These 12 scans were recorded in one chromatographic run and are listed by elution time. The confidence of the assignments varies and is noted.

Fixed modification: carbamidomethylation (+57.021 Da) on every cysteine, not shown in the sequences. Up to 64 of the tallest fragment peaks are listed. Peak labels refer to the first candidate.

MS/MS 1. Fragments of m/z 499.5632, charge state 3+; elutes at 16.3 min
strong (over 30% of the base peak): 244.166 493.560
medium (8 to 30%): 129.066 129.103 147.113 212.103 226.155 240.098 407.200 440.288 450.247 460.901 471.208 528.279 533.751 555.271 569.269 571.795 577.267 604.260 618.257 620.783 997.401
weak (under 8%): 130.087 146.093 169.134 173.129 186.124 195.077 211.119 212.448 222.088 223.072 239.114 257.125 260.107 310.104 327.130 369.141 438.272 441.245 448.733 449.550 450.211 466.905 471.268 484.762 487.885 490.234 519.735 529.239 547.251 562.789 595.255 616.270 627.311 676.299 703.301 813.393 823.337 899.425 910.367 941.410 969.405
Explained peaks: 147.113 (y1); 244.166 (y2); 440.288 (y4); 490.234 (y8++); 533.751 (y9++); 577.267 (y10++); 620.783 (y11++); 257.125 (b2); 129.103 (y1-H2O); 130.087 (y1-NH3); 226.155 (y2-H2O); 441.245 (y8-H3PO4++); 484.762 (y9-H3PO4++); 528.279 (y10-H3PO4++); 571.795 (y11-H3PO4++); 676.299 (y12-NH3++); 239.114 (b2-H2O); 240.098 (b2-NH3); 327.130 (b3-NH3); 618.257 (b11-H2O++); 466.905 (p-H3PO4+++); 493.560 (p-H2O+++)
Sequence: QQSSSSRES(+79.97)PVPK
Conf.: 0.85
Alternative assignments: QQSSSS(+79.97)RESPVPK - 0.15
Matched intensity: 59% | Bond coverage: 7 of 12

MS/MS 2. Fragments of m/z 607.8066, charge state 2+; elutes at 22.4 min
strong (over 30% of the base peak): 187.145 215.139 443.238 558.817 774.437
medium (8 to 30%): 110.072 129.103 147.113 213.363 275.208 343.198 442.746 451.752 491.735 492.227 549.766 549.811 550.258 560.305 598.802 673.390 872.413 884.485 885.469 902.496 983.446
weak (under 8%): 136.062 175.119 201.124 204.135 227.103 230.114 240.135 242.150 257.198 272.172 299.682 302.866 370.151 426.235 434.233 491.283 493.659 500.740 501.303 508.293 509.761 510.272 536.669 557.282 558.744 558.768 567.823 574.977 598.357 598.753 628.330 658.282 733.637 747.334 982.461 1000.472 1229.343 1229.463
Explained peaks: 147.113 (y1); 275.208 (y2); 491.283 (y4); 658.282 (y5); 872.413 (y7); 1000.472 (y8); 500.740 (y8++); 557.282 (y9++); 215.139 (b2); 343.198 (b3); 129.103 (y1-H2O); 257.198 (y2-H2O); 560.305 (y5-H3PO4); 673.390 (y6-H3PO4); 774.437 (y7-H3PO4); 902.496 (y8-H3PO4); 982.461 (y8-H2O); 983.446 (y8-NH3); 451.752 (y8-H3PO4++); 491.735 (y8-H2O++); 492.227 (y8-NH3++); 508.293 (y9-H3PO4++); 426.235 (b4-H2O); 187.145 (a2); 558.817 (p-H3PO4++); 598.802 (p-H2O++); 230.114 (internal QT); 242.150 (internal LQ)
Sequence: TLQTLS(+79.97)SEKK
Conf.: 0.98
Matched intensity: 66% | Bond coverage: 7 of 9

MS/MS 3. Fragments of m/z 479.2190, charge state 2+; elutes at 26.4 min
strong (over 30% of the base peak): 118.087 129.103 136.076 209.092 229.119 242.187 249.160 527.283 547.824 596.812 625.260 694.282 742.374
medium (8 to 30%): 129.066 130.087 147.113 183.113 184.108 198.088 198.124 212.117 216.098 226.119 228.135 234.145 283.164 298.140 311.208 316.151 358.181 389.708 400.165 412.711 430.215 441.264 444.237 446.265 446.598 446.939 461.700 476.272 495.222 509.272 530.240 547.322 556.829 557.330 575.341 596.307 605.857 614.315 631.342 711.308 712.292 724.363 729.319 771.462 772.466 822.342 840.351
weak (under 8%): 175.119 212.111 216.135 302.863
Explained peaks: 118.087 (y1); 242.187 (b2); 625.260 (b5); 712.292 (b6); 840.351 (b7); 228.135 (y2-H2O); 229.119 (y2-NH3); 316.151 (y3-NH3); 311.208 (b3-H3PO4); 527.283 (b5-H3PO4); 614.315 (b6-H3PO4); 694.282 (b6-H2O); 742.374 (b7-H3PO4); 822.342 (b7-H2O)
Sequence: KLS(+79.97)SESQV
Conf.: 0.75
Alternative assignments: KLSS(+79.97)ESQV - 0.20

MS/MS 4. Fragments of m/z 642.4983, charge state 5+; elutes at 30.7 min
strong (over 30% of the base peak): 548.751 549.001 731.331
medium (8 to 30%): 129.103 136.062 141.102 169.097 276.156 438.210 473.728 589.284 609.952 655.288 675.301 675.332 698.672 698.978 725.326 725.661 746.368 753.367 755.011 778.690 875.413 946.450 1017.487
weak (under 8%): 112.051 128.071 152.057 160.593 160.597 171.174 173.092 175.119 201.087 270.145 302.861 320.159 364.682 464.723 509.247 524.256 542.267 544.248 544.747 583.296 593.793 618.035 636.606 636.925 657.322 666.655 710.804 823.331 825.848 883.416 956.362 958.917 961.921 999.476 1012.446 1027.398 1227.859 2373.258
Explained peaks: 276.156 (y2); 589.284 (y5); 956.362 (y8); 1027.398 (y9); 655.288 (y12++); 825.848 (y15++); 961.921 (y18++); 1012.446 (y19++); 675.301 (y19+++); 698.978 (y20+++); 731.331 (y21+++); 755.011 (y22+++); 778.690 (y23+++); 675.332 (b7); 746.368 (b8); 875.413 (b9); 438.210 (b9++); 946.450 (b10); 473.728 (b10++); 1017.487 (b11); 509.247 (b11++); 129.103 (y1-H2O); 710.804 (y13-H2O++); 169.097 (b2-NH3); 657.322 (b7-H2O); 364.682 (b8-H2O++); 464.723 (b10-H2O++); 999.476 (b11-H2O); 173.092 (internal TA); 201.087 (internal AE); 270.145 (internal PAT)
Sequence: KGEGTTTAEAAPATGSKPDEPGKAGET(+79.97)PSEEK
Conf.: 0.90
Matched intensity: 60% | Bond coverage: 14 of 31

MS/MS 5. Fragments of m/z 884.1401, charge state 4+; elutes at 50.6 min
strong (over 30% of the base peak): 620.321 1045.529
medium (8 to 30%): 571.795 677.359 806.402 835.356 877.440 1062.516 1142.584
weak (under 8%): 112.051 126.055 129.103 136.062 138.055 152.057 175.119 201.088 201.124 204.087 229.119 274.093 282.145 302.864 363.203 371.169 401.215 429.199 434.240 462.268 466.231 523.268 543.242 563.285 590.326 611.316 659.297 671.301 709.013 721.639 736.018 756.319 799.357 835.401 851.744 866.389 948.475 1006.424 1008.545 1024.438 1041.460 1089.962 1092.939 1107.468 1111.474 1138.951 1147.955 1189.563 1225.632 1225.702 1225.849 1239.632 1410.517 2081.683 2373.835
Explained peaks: 175.119 (y1); 462.268 (y4); 590.326 (y5); 677.359 (y6); 806.402 (y7); 877.440 (y8); 948.475 (y9); 1045.529 (y10); 523.268 (y10++); 1142.584 (y11); 571.795 (y11++); 1239.632 (y12); 620.321 (y12++); 1062.516 (y20++); 229.119 (b2); 429.199 (b4); 543.242 (b5); 671.301 (b6); 799.357 (b7); 1041.460 (b9); 1410.517 (b12); 1147.955 (b20++); 466.231 (y9-NH3++); 563.285 (y11-NH3++); 611.316 (y12-H2O++); 282.145 (b3-H2O); 1024.438 (b9-NH3); 1111.474 (b10-NH3); 1138.951 (b20-H2O++); 201.124 (a2); 201.088 (internal AE); 363.203 (internal PPPA); 371.169 (internal NQQ); 401.215 (internal KGSQ); 434.240 (internal PPPAA)
Sequence: EVAENQQNQSS(+79.97)DPEEEKGSQPPPAAESQSSLR
Conf.: 0.55
Alternative assignments: EVAENQQNQS(+79.97)SDPEEEKGSQPPPAAESQSSLR - 0.40

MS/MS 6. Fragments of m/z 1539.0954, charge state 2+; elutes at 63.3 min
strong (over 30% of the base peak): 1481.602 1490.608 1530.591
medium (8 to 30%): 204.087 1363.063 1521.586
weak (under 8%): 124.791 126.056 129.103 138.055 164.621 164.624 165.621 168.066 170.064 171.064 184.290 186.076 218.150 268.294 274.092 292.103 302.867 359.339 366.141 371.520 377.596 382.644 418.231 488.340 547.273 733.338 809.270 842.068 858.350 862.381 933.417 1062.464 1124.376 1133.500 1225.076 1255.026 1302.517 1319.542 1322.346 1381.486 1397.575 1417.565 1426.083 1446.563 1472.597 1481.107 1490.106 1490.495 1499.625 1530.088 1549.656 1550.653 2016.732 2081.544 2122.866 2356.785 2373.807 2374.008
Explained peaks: 218.150 (y2); 418.231 (y4); 547.273 (y5); 733.338 (y7); 862.381 (y8); 933.417 (y9); 1062.464 (y10); 1133.500 (y11); 1549.656 (y15); 129.103 (y1-H2O); 809.270 (b7-H2O); 858.350 (b8-H3PO4); 1124.376 (b10-H2O); 1381.486 (b12-H2O); 1490.106 (p-H3PO4++); 1530.088 (p-H2O++); 1530.591 (p-NH3++); 1550.653 (y15 iso1)
Sequence: EGSS(+79.97)EKEEGEQEEGETEAEAEGEEAEAK
Conf.: 0.55
Alternative assignments: EGS(+79.97)SEKEEGEQEEGETEAEAEGEEAEAK - 0.35

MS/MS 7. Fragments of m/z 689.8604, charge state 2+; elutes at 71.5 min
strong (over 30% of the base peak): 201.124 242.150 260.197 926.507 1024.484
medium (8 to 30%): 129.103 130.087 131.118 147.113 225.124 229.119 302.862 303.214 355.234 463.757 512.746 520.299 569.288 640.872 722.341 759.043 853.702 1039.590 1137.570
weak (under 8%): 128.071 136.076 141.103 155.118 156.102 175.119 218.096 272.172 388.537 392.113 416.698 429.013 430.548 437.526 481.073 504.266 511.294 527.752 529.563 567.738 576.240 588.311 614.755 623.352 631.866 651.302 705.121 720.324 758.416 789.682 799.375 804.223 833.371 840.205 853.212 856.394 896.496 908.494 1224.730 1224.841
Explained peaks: 175.119 (y1); 303.214 (y2); 799.375 (y6); 856.394 (y7); 1024.484 (y9); 512.746 (y9++); 1137.570 (y10); 569.288 (y10++); 242.150 (b2); 355.234 (b3); 588.311 (y5-H3PO4); 758.416 (y7-H3PO4); 926.507 (y9-H3PO4); 463.757 (y9-H3PO4++); 1039.590 (y10-H3PO4); 520.299 (y10-H3PO4++); 225.124 (b2-NH3); 640.872 (p-H3PO4++)
Sequence: LQLPAGLESS(+79.97)KR
Conf.: 0.50
Alternative assignments: LQLPAGLES(+79.97)SKR - 0.45

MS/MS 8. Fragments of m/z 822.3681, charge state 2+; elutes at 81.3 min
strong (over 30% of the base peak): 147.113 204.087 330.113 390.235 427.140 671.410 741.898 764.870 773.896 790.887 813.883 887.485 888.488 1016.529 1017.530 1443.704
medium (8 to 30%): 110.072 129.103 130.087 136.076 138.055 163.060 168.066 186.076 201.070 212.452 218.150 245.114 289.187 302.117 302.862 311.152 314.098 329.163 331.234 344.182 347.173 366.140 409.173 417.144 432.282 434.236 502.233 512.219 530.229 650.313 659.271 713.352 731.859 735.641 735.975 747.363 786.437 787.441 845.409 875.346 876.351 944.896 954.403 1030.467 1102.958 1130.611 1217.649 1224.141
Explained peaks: 147.113 (y1); 218.150 (y2); 289.187 (y3); 390.235 (y4); 671.410 (y7); 786.437 (y8); 887.485 (y9); 1016.529 (y10); 129.103 (y1-H2O); 130.087 (y1-NH3); 201.070 (b2-H2O); 330.113 (b3-H2O); 417.144 (b4-H3PO4); 530.229 (b5-H3PO4); 659.271 (b6-H3PO4); 875.346 (b8-H3PO4); 344.182 (internal LET)
Sequence: MSES(+79.97)LETDPAITAAK
Conf.: 0.60
Alternative assignments: MS(+79.97)ESLETDPAITAAK - 0.40

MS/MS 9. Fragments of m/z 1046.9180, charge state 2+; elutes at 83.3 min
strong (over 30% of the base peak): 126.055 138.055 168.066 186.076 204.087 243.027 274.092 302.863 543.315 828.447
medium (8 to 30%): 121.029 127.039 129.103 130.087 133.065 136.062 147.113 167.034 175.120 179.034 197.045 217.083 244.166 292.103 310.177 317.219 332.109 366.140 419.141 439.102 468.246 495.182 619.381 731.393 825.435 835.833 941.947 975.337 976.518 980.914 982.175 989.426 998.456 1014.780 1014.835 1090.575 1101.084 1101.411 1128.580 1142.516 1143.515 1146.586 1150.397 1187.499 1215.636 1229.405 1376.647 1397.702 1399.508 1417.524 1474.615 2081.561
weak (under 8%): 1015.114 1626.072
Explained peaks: 147.113 (y1); 317.219 (y3); 543.315 (y5); 731.393 (y7); 828.447 (y8); 1142.516 (y10); 332.109 (b3); 419.141 (b4); 129.103 (y1-H2O); 130.087 (y1-NH3)
Sequence: DSESSNDDTS(+79.97)FPSTPEGIK
Conf.: 0.80
Alternative assignments: DSESSNDDT(+79.97)SFPSTPEGIK - 0.05

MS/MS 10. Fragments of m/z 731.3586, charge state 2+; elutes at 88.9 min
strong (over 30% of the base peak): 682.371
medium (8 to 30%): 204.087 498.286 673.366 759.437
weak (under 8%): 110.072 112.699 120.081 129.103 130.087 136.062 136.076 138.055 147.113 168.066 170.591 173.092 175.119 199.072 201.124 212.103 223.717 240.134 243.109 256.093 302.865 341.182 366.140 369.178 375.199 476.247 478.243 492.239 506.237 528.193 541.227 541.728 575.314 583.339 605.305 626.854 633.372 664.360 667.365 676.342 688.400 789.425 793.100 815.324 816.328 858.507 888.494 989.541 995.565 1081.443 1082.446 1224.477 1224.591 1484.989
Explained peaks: 147.113 (y1); 375.199 (y4); 476.247 (y5); 575.314 (y6); 688.400 (y7); 759.437 (y8); 858.507 (y9); 995.565 (y10); 498.286 (y10++); 583.339 (y12++); 626.854 (y13++); 129.103 (y1-H2O); 130.087 (y1-NH3); 199.072 (b2-H3PO4); 256.093 (b3-H3PO4); 369.178 (b4-H3PO4); 506.237 (b5-H3PO4); 605.305 (b6-H3PO4); 676.342 (b7-H3PO4); 789.425 (b8-H3PO4); 888.494 (b9-H3PO4); 989.541 (b10-H3PO4); 682.371 (p-H3PO4++); 201.124 (internal VT); 110.072 (immonium H)
Sequence: (+42.01)-S(+79.97)SGIHVALVTGGNK
Conf.: 0.90
Alternative assignments: (+42.01)-SS(+79.97)GIHVALVTGGNK - 0.05
Matched intensity: 69% | Bond coverage: 10 of 13

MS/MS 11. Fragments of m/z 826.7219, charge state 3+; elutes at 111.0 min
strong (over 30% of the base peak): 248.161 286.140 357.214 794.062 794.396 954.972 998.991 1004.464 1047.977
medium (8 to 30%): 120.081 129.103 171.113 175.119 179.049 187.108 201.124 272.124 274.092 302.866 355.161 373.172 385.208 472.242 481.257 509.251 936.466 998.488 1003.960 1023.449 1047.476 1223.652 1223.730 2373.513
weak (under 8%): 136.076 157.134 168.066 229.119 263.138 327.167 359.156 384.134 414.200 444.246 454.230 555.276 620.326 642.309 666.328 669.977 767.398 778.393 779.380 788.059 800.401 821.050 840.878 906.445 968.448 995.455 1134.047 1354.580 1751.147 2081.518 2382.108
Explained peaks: 248.161 (y2); 620.326 (y5); 767.398 (y6); 840.878 (y14++); 1003.960 (y17++); 1047.476 (y18++); 171.113 (b2); 286.140 (b3); 385.208 (b4); 472.242 (b5); 129.103 (y1-H2O); 906.445 (y16-H3PO4++); 954.972 (y17-H3PO4++); 995.455 (y17-NH3++); 998.488 (y18-H3PO4++); 1134.047 (y21-H3PO4++); 454.230 (b5-H2O); 357.214 (a4); 444.246 (a5); 794.062 (p-H3PO4+++); 821.050 (p-NH3+++); 272.124 (internal GDV); 327.167 (internal PTQ); 355.161 (internal KED-H2O); 359.156 (internal GDVS); 373.172 (internal KED); 414.200 (internal SPTQ); 555.276 (internal PTQID); 120.081 (immonium F); 794.396 (p-H3PO4+++ iso1); 998.991 (y18-H3PO4++ iso1); 1004.464 (y17++ iso1); 1047.977 (y18++ iso1)
Sequence: LGDVSPTQIDVSQFGS(+79.97)FKEDTK
Conf.: 0.60
Alternative assignments: LGDVSPTQIDVS(+79.97)QFGSFKEDTK - 0.30

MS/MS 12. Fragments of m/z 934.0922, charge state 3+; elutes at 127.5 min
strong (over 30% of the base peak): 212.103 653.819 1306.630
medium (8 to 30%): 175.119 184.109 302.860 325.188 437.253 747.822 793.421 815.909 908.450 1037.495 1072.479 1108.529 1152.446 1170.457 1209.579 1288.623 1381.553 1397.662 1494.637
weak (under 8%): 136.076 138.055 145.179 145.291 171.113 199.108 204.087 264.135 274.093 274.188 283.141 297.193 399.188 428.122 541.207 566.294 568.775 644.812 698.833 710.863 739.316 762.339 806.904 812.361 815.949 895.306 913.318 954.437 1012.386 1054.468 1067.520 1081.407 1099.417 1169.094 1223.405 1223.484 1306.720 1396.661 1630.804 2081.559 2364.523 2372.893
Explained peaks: 175.119 (y1); 274.188 (y2); 437.253 (y3); 566.294 (y4); 793.421 (y6); 908.450 (y7); 1037.495 (y8); 1108.529 (y9); 1209.579 (y10); 1306.630 (y11); 653.819 (y11++); 1630.804 (y14); 815.909 (y14++); 428.122 (b3); 913.318 (b8); 1012.386 (b9); 1099.417 (b10); 1170.457 (b11); 1381.553 (b13); 1494.637 (b14); 1288.623 (y11-H2O); 644.812 (y11-H2O++); 806.904 (y14-H2O++); 895.306 (b8-H2O); 1081.407 (b10-H2O); 1072.479 (b11-H3PO4); 1152.446 (b11-H2O); 1396.661 (b14-H3PO4); 171.113 (internal PT-CO); 184.109 (internal PN-CO); 199.108 (internal PT); 212.103 (internal PN); 283.141 (internal APN); 325.188 (internal PNL); 399.188 (internal PTAE); 136.076 (immonium Y); 1397.662 (b14-H3PO4 iso1)
Sequence: YPS(+79.97)PPM(+15.99)GSVSAPNLPTAEDNLEYVR
Conf.: 0.90
Matched intensity: 80% | Bond coverage: 16 of 24

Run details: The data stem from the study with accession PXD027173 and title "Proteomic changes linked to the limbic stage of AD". Sample species: Homo sapiens. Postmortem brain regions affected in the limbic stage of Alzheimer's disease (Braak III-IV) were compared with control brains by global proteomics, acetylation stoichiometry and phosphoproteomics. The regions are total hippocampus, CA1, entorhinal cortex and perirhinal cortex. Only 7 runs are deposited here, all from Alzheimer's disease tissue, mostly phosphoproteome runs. The sample: material: brain tissue, entorhinal cortex; clinical group: Alzheimer's disease (Braak stage III-IV); extract: Fe(III)-IMAC phosphopeptide enrichment. The proteins had been digested by trypsin. Acquisition details: instrument Q Exactive HF, fragmentation HCD.